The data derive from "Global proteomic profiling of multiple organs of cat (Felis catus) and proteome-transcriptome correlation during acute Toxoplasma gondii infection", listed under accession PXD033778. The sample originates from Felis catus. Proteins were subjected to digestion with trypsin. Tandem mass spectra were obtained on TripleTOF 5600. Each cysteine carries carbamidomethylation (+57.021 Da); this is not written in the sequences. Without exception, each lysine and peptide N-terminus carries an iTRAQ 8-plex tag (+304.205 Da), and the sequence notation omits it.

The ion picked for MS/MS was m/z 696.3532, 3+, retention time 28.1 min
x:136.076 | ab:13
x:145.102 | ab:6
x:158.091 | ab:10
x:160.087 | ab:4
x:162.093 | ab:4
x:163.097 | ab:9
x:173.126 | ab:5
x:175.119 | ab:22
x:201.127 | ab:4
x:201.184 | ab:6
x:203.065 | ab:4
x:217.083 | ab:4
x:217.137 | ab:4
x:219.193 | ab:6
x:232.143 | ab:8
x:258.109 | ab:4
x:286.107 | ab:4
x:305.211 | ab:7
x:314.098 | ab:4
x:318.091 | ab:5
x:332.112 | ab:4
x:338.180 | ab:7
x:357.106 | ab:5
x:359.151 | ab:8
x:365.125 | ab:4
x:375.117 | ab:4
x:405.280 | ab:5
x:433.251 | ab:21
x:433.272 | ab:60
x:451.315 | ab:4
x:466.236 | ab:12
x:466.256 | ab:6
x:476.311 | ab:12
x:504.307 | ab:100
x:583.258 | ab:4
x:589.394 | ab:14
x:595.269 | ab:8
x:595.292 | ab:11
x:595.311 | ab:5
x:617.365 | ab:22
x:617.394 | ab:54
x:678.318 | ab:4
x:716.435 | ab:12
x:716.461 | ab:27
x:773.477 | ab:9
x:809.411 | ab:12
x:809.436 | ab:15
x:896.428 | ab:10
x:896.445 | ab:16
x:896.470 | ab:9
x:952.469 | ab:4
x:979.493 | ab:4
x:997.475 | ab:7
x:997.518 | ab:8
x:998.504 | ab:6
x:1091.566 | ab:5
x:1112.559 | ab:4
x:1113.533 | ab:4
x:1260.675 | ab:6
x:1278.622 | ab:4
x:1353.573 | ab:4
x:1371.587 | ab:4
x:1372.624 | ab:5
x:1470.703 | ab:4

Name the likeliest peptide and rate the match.
QAIVGSDDTSITEQYR
Confidence: near certain

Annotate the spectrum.
Y immonium: 136.076
y1-NH3: 158.091
y1: 175.119
internal SD: 203.065
internal DT: 217.083
internal EQ: 258.109
tag ion: 305.211
internal SDD: 318.091
y2: 338.180
internal GSDD: 375.117
a1: 405.280
b1: 433.272
y3: 466.236
a2: 476.311
b2: 504.307
a3: 589.394
y4: 595.292
b3: 617.394
y5-H2O: 678.318
b4: 716.461
b5: 773.477
y6: 809.411
y7: 896.445
y8-H2O: 979.493
y12-H2O: 1353.573
y12: 1371.587

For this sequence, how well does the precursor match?
The theoretical value, m/z 696.3568, yields a relative error of -5.2 ppm.

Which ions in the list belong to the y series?
y1, y2, y3, y4, y6, y7 and y12.

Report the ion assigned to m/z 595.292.
m/z 595.292 represents y4, namely the last 4 residues (EQYR), charge 1+.

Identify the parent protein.
Interferon induced protein 44 like (A0ABI7XJK3), residues 97 to 112 (not unique: other genes encoding it, 2).